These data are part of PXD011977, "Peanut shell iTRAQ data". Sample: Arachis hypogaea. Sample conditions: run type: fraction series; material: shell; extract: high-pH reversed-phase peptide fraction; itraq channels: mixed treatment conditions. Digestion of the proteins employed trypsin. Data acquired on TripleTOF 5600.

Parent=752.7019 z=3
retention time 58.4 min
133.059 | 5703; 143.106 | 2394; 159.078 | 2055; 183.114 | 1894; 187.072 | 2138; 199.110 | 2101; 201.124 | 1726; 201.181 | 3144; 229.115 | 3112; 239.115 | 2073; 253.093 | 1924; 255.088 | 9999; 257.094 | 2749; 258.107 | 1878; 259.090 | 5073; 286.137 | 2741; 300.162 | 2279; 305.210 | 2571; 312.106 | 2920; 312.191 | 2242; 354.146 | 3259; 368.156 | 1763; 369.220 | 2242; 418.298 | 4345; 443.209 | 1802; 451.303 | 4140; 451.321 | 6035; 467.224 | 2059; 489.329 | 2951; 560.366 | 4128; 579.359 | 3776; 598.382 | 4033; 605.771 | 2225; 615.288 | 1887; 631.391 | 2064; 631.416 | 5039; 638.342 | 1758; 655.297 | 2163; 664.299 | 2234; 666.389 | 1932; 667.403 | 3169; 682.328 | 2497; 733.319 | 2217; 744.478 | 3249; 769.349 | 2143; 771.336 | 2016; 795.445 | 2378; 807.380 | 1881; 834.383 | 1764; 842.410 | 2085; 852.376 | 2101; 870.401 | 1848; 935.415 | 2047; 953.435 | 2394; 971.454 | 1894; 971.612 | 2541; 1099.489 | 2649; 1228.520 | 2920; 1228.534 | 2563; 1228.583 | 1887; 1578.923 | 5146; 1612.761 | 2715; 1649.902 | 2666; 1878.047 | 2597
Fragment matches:
y1	133.059
y2-NH3	229.115
b2	239.115
b3	354.146
b4	467.224
b12-H2O(2+)	605.771
b13-H2O(2+)	655.297
b13(2+)	664.299
b7	682.328
b8	769.349
b9-H2O	852.376
b9	870.401
b10-H2O	953.435
b10	971.454
b11	1099.489
b12	1228.534
b16	1612.761
Best match: THDLGGTSTTQEVVDAVLDALN
Assignment confidence: 99%
Calculated monoisotopic mass: 2255.0917 Da; Mass error: -3.5 ppm; Neutral mass: 2255.084 Da; Order not fixed by the main ion series: T1-H2, G5-T7, V14-A16, V17-L21